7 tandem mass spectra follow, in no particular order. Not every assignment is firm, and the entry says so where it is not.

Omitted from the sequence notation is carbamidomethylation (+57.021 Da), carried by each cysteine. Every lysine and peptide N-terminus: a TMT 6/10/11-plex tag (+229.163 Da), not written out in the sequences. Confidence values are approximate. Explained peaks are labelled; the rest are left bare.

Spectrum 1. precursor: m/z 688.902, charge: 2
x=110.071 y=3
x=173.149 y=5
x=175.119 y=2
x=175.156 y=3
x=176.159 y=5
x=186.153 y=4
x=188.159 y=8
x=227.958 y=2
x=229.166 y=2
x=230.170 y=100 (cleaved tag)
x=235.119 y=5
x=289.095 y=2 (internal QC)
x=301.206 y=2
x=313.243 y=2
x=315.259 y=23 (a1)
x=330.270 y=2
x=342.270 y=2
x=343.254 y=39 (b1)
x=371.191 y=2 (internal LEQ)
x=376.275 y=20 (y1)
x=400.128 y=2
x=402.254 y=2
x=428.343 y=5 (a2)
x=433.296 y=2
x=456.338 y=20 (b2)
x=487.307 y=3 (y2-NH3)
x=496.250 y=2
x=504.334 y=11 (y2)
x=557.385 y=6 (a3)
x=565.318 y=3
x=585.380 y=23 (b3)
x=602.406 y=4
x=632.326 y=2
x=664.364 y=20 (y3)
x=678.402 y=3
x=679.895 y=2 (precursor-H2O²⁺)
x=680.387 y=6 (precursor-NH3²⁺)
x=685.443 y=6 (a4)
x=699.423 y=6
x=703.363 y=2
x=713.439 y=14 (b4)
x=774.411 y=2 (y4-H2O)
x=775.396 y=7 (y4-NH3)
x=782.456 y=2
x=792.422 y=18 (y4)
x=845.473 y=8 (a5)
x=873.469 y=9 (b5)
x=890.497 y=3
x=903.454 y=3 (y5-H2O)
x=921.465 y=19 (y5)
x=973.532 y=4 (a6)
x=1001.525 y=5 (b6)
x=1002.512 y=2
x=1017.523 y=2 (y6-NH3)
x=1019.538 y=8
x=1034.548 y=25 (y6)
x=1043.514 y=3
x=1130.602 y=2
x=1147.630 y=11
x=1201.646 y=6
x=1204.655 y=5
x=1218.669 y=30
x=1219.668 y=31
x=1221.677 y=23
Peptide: LLEQCQK (95%)

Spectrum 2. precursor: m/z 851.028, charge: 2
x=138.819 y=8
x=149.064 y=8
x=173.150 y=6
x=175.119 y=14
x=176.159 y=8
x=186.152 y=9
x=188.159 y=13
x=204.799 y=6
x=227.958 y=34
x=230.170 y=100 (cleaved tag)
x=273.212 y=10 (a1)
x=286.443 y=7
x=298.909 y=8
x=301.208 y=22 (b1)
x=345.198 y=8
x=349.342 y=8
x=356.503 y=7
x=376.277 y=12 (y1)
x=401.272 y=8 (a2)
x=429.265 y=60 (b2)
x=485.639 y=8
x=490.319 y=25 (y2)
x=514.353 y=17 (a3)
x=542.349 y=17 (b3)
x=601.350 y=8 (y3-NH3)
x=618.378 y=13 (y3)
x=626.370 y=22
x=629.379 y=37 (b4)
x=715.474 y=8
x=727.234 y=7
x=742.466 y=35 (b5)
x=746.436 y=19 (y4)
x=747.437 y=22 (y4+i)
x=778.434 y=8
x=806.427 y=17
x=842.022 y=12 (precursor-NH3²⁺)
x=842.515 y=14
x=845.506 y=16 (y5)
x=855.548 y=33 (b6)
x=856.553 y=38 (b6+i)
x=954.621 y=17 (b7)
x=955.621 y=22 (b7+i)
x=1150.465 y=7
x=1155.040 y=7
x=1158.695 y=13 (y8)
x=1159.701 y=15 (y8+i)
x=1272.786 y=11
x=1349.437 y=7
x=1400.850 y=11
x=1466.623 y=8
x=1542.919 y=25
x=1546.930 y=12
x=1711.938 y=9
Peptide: AQISLLVQQNK picked at isotope +1 (90%)

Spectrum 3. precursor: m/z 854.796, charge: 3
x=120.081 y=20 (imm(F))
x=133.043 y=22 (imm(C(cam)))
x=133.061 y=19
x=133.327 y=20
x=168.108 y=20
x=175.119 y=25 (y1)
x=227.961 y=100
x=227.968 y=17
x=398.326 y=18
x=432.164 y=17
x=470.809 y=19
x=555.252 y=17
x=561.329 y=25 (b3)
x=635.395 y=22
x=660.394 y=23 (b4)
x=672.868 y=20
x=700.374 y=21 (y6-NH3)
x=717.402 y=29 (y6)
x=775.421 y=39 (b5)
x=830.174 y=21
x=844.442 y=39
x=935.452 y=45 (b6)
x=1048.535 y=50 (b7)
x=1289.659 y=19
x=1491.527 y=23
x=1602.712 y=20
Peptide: MSLVDCLILGGEQSLPQGFLR (90%)

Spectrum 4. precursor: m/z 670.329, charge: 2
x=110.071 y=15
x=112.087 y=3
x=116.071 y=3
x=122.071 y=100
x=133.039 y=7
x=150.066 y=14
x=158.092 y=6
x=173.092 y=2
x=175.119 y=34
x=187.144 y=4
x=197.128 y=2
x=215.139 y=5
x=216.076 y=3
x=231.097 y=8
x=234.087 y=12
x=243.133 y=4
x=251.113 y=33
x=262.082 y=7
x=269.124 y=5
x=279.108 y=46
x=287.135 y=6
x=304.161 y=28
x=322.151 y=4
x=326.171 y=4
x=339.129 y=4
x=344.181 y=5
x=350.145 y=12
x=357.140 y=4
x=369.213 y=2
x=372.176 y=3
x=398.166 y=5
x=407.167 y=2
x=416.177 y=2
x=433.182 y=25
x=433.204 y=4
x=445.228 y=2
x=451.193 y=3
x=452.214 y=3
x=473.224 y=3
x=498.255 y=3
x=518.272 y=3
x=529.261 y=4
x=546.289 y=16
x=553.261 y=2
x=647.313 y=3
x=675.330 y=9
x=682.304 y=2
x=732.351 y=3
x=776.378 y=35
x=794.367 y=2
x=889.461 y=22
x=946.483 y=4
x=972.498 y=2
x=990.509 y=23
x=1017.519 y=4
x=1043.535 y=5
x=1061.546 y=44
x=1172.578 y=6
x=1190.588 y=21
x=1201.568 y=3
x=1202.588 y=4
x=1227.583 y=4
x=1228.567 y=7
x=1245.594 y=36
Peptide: no reliable match

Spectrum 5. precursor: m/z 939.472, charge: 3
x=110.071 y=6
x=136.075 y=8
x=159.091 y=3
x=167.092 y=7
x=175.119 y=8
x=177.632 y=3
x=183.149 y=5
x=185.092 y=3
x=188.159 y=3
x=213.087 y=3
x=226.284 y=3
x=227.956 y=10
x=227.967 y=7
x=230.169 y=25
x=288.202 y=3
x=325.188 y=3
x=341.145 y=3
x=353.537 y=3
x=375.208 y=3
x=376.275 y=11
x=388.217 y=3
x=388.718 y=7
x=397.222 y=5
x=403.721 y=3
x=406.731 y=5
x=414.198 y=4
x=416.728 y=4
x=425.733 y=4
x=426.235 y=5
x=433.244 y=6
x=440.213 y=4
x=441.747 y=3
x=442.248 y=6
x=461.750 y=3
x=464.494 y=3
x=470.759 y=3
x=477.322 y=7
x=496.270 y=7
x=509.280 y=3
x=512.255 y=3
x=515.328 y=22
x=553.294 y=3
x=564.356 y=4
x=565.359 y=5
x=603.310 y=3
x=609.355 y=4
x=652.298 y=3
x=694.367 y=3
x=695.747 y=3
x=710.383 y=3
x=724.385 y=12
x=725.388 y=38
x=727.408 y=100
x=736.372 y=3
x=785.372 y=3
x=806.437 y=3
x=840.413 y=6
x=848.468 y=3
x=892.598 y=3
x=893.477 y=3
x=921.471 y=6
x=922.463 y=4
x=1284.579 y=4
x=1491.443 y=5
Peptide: unknown

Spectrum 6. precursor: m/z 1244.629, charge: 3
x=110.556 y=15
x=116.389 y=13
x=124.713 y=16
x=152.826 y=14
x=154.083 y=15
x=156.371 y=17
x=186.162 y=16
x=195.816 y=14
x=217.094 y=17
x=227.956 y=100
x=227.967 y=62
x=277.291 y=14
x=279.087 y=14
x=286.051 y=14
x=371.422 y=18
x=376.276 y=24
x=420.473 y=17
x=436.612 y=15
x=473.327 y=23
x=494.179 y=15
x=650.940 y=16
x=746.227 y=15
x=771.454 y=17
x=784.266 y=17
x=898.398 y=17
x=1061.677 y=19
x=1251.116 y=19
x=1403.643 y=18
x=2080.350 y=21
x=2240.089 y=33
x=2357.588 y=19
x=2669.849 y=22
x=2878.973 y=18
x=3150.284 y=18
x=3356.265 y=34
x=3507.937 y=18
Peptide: unidentified

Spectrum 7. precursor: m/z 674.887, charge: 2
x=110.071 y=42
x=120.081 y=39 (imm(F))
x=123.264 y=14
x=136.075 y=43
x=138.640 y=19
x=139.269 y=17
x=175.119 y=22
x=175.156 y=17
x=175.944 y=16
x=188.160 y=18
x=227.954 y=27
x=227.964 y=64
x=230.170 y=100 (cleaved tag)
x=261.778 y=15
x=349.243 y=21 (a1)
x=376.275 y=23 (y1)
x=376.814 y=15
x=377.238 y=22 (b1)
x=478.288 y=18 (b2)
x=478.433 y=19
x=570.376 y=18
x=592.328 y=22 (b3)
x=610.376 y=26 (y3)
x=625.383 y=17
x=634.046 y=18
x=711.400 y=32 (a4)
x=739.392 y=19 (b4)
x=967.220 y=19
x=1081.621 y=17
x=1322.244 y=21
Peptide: FTNFFSK (55%)

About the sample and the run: In terms of species, the sample is from Drosophila melanogaster. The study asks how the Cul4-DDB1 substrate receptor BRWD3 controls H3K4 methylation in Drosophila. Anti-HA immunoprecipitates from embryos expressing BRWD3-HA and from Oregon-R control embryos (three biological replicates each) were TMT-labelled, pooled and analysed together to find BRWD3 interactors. Conditions of this sample: material: embryos; time: 18-24 h after egg laying; extract: anti-HA immunoprecipitation; mixed conditions: BRWD3-HA IP and Oregon-R control IP, 3 replicates each. Proteolysis was carried out with trypsin. The peptide ions were fragmented by HCD; the mass spectrometer was Orbitrap Fusion.